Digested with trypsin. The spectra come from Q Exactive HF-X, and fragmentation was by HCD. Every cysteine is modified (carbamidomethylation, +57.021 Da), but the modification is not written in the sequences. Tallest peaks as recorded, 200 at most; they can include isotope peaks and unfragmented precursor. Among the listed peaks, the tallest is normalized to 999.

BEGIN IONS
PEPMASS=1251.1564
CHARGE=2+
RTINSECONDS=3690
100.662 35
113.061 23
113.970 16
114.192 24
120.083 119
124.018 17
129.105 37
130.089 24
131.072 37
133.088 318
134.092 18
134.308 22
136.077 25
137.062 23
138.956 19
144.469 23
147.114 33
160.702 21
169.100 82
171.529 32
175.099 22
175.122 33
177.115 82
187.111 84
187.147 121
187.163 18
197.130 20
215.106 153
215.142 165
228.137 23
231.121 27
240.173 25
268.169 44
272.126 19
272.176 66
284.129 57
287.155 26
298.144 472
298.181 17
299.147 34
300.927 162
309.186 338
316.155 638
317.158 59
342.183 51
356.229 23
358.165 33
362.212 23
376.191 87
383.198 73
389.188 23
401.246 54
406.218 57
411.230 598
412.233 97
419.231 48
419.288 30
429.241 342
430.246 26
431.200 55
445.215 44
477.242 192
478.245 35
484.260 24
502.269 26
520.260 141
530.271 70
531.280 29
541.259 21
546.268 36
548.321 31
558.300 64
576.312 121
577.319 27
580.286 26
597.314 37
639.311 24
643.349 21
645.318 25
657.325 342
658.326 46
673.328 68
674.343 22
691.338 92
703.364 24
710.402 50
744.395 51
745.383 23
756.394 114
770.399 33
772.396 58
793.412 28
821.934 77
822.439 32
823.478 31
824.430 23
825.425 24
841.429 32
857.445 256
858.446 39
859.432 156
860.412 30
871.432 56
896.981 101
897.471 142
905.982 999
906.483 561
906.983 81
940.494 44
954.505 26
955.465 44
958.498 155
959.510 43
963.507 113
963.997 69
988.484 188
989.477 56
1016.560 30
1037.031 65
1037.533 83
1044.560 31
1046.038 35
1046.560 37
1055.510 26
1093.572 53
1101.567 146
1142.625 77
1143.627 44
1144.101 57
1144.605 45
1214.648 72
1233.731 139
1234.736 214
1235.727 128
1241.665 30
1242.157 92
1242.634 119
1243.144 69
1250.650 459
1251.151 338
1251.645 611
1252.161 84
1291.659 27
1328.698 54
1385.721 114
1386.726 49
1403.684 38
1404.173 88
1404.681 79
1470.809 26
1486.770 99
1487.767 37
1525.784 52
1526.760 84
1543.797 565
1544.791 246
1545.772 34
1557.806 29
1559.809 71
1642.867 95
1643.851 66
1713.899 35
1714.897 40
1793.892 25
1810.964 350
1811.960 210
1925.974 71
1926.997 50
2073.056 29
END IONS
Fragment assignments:
147.114	y1
406.218	y3
520.260	y4
657.325	y5
756.394	y6
857.445	y7
988.484	y8
1101.567	y9
1214.648	y10
1328.698	y11
1385.721	y12
1486.770	y13
1543.797	y14
772.396	y14^2+
1642.867	y15
821.934	y15^2+
1713.899	y16
1810.964	y17
905.982	y17^2+
1925.974	y18
963.507	y18^2+
2073.056	y19
1037.031	y19^2+
1093.572	y20^2+
1144.101	y21^2+
215.106	b2
316.155	b3
429.241	b4
576.312	b5
691.338	b6
859.432	b8
958.498	b9
129.105	y1-H2O
130.089	y1-NH3
389.188	y3-NH3
1525.784	y14-H2O
1526.760	y14-NH3
896.981	y17-H2O^2+
897.471	y17-NH3^2+
298.144	b3-H2O
411.230	b4-H2O
558.300	b5-H2O
673.328	b6-H2O
841.429	b8-H2O
940.494	b9-H2O
187.111	a2
401.246	a4
1242.157	parent-H2O^2+
1242.634	parent-NH3^2+
1251.151	parent^2+
169.100	internal-PA
187.147	internal-TI-CO
197.130	internal-TI-H2O
215.142	internal-TI
228.137	internal-NL
268.169	internal-PAV
284.129	internal-DPA
362.212	internal-TIF
376.191	internal-IFD
383.198	internal-DPAV
431.200	internal-FDPA
477.242	internal-TIFD
120.083	imm. F
299.147	b3-H2O isotope
317.158	b3 isotope
412.233	b4-H2O isotope
430.246	b4 isotope
478.245	internal-TIFD isotope
577.319	b5 isotope
658.326	y5 isotope
822.439	y15^2+ isotope
858.446	y7 isotope
906.483	y17^2+ isotope
906.983	y17^2+ 2nd isotope
1037.533	y19^2+ isotope
1144.605	y21^2+ isotope
1243.144	parent-NH3^2+ isotope
1251.645	parent^2+ isotope
1386.726	y12 isotope
1487.767	y13 isotope
1544.791	y14 isotope
1714.897	y16 isotope
1811.960	y17 isotope
Suggested sequence: DVTIFDPAVGTGNLLMTVHNQMK (high)
Chemical formula: C109H177N29O34S2
Calculated mass: 2500.2454 Da
Error: +21.1 ppm
Backbone bonds with an ion: 20 of 22
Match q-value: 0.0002
Protein's organism: Brochothrix thermosphacta
Order not shown by the fragments: D1-V2, Q21-M22